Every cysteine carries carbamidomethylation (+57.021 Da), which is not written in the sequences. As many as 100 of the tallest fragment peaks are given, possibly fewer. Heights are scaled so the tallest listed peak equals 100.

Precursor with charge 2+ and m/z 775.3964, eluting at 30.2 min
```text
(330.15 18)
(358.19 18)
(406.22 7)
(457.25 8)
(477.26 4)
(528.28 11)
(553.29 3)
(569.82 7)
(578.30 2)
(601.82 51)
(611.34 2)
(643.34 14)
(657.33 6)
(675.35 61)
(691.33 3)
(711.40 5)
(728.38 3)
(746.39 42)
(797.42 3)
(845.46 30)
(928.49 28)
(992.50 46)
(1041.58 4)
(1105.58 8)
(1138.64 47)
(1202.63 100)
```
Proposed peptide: ISM(+15.99)PIM(+15.99)VAPTAMQK 99%
PTMs: oxidation on M3 and oxidation on M6
Monoisotopic mass: 1548.7714 Da
Precursor error: +4.4 ppm
Matched intensity: 89%
Backbone bonds with an ion: 9 of 13
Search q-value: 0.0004
Precursor neutral mass: 1548.778 Da
Fragment assignments:
  406.22 y3
  477.26 y4
  578.30 y5
  675.35 y6
  746.39 y7
  845.46 y8
  992.50 y9
  1105.58 y10
  553.29 y10^2+
  1202.63 y11
  601.82 y11^2+
  657.33 y6-H2O
  728.38 y7-H2O
  928.49 y9-CH4SO
  1041.58 y10-CH4SO
  1138.64 y11-CH4SO
  569.82 y11-CH4SO^2+
  330.15 b3-H2O
  457.25 PIM(+15.99)V internal

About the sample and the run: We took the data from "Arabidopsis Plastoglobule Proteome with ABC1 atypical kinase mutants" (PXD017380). organism=Arabidopsis thaliana. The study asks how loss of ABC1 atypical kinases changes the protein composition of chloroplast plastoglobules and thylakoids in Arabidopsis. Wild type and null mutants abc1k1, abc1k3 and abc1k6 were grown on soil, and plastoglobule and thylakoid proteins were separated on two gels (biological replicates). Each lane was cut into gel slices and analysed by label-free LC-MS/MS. Experimental condition: strain: Col-0; time: 2.5 weeks growth; medium: soil, 16 hour photoperiod. The proteins were cleaved with trypsin. Acquired on Q Exactive.